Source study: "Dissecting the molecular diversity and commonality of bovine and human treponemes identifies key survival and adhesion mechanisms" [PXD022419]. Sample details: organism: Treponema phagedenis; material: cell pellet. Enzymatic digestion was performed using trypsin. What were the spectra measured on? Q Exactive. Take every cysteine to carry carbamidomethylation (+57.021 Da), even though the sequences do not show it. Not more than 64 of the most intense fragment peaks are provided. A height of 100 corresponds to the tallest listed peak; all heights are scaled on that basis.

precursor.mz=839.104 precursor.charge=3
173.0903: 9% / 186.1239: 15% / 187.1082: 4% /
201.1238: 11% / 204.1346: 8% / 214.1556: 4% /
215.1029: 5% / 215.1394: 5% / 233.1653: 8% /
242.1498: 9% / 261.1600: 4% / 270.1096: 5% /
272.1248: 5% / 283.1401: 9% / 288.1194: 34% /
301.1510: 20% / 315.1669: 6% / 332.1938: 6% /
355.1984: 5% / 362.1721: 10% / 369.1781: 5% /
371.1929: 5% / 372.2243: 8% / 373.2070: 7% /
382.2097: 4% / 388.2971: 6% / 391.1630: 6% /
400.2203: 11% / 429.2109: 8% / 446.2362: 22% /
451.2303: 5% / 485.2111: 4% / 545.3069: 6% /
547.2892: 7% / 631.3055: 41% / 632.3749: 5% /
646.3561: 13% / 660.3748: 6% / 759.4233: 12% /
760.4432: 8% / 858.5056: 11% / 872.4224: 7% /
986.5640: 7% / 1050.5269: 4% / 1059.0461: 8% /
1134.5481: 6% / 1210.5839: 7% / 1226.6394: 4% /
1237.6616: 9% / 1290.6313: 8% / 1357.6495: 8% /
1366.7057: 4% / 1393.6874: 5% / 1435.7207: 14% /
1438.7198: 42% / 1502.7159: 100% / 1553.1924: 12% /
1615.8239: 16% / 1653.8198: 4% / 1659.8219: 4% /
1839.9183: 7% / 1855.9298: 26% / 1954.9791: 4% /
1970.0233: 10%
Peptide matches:
1) GKDVFIFQDVENHQVLTVNQGK: firm
Chemical formula: C112H175N31O35
Explained intensity: 40%
Bond coverage: 15 of 21
Source protein: ribose-phosphate diphosphokinase (prs, A0A0B7GTB7)
Order not fixed by the main ion series: G1-K2, F7-D9, N12-H13, V15-L16, G21-K22
What each peak is: b2 186.1239 | y2-NH3 187.1082 | y2 204.1346 | b3-H2O 283.1401 | b3 301.1510 | y3-NH3 315.1669 | y3 332.1938 | int. DVF 362.1721 | a4 372.2243 | b4-H2O 382.2097 | int. FQD 391.1630 | b4 400.2203 | y4-NH3 429.2109 | y4 446.2362 | y5 545.3069 | b5 547.2892 | b11-NH3 2+ 631.3055 | a6 632.3749 | y6 646.3561 | b6 660.3748 | y8 858.5056 | y9 986.5640 | b9 1050.5269 | y11 1237.6616 | y12 1366.7057 | y16 1855.9298